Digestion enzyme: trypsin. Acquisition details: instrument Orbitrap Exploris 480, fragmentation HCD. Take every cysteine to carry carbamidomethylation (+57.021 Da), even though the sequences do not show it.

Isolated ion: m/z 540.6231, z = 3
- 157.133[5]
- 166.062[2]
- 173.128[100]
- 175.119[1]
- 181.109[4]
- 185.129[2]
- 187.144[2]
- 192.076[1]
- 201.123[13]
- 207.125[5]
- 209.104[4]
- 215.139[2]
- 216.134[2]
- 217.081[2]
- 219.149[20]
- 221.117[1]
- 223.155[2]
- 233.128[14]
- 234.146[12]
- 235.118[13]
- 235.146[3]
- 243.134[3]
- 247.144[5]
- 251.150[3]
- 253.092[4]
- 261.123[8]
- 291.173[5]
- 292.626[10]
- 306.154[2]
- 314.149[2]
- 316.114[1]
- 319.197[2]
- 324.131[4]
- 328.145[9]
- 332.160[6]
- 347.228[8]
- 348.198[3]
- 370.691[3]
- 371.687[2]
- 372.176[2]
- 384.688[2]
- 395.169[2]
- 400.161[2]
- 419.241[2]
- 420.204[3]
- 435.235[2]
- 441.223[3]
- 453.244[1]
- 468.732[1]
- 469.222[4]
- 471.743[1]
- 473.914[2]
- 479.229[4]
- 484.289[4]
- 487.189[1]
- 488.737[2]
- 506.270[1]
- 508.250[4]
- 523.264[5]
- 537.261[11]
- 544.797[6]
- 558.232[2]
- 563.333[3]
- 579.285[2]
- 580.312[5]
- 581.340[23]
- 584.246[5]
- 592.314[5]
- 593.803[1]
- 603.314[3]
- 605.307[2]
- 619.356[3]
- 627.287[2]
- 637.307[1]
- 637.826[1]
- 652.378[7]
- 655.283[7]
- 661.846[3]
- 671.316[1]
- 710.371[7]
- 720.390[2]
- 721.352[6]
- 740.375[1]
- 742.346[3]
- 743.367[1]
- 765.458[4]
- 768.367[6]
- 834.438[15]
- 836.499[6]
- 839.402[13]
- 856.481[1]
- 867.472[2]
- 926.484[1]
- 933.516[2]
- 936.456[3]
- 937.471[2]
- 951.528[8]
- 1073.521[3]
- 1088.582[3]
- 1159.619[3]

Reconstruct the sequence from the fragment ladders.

The uncharged mass of the precursor at m/z 540.6231 (3+) is 1618.847 Da.

y ladder as read from the C-terminus, with water plus a proton (19.018) as the base:
y2 234.146: +215.128 = perhaps K + S (order unknown)
y3 347.228: +113.082 = L/I
y4 484.289: +137.061 = H
y5 581.340: +97.051 = P
y6 652.378: +71.038 = A
y7 765.458: +113.080 = L/I
y8 836.499: +71.041 = A
y9 951.528: +115.029 = D
y10 1088.582: +137.054 = H
y11 1159.619: +71.037 = A
Between the last y ion and the whole peptide (MH+): 460.24 = an open gap

These steps get as far as <gap 460.24>AHDALAPHL<gap 215.128>, leaving the gaps open. Any L could be I.

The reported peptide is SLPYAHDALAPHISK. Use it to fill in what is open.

SLPY accounts for the 460.24 gap (calc. 460.232).
SK accounts for the 215.128 gap (calc. 215.127).
Whole peptide: calculated 1618.847 Da, measured 1618.847.

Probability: 99%
Peak identities: 234.15 is y2+; 347.23 is y3+; 484.29 is y4+; 581.34 is y5+; 291.17 is y5++; 652.38 is y6+; 765.46 is y7+; 836.50 is y8+; 951.53 is y9+; 1088.58 is y10+; 544.80 is y10++; 1159.62 is y11+; 580.31 is y11++; 661.85 is y12++; 710.37 is y13++; 473.91 is y13+++; 201.12 is b2+; 216.13 is y2-H2O+; 563.33 is y5-H2O+; 933.52 is y9-H2O+; 173.13 is a2+; 157.13 is int. AL-CO; 181.11 is int. AH-CO; 185.13 is int. AL; 207.13 is int. PH-CO; 209.10 is int. AH; 223.16 is int. HI-CO; 233.13 is int. PY-CO; 235.12 is int. PH; 251.15 is int. HI; 253.09 is int. HD; 261.12 is int. PY; 306.15 is int. APH; 324.13 is int. AHD; 332.16 is int. PYA; 395.17 is int. AHDA; 419.24 is int. LAPH; 435.24 is int. PHIS; 469.22 is int. PYAH; 487.19 is int. YAHD; 584.25 is int. PYAHD; 655.28 is int. PYAHDA